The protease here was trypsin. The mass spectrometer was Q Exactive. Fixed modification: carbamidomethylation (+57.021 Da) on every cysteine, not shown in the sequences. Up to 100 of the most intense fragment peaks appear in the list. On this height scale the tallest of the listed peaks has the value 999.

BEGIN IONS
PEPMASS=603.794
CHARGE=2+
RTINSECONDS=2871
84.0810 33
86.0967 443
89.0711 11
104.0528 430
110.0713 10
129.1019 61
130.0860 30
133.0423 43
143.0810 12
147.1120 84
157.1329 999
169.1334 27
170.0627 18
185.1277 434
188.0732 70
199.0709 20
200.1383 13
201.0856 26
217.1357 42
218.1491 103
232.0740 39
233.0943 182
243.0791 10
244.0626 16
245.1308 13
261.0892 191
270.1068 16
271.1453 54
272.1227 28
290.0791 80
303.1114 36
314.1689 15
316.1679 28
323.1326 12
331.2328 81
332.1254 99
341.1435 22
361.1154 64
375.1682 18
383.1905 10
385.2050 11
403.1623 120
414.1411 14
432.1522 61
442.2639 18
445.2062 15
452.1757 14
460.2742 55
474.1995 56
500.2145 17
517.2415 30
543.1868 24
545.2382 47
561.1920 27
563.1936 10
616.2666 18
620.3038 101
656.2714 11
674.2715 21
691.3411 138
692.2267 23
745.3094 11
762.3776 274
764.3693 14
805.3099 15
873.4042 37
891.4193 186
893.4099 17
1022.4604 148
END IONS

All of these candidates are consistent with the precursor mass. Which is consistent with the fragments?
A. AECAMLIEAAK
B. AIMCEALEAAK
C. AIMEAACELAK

Option C. Matched b and y ions stand at 6 for A, 6 for B and 12 for C.

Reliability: high, 99%
Fragment assignments:
K-NH3 immonium 84.0810
L/I immonium 86.0967
M immonium 104.0528
y1-H2O 129.1019
y1-NH3 130.0860
C(cam) immonium 133.0423
int(AA) 143.0810
y1 147.1120
a2 157.1329
b2 185.1277
y2-H2O 200.1383
int(EA) 201.0856
int(IM-CO) 217.1357
y2 218.1491
int(AC) 232.0740
int(ME-CO) 233.0943
int(ME-H2O) 243.0791
int(IM) 245.1308
int(ME) 261.0892
int(EAA) 272.1227
int(CE) 290.0791
int(AAC) 303.1114
int(ELA) 314.1689
b3 316.1679
y3 331.2328
int(MEA) 332.1254
int(ACE) 361.1154
int(CEL) 403.1623
int(EAAC) 432.1522
y4-H2O 442.2639
b4 445.2062
y4 460.2742
int(ACEL) 474.1995
y5 620.3038
y6 691.3411
y7 762.3776
y8-H2O 873.4042
y8 891.4193
y9 1022.4604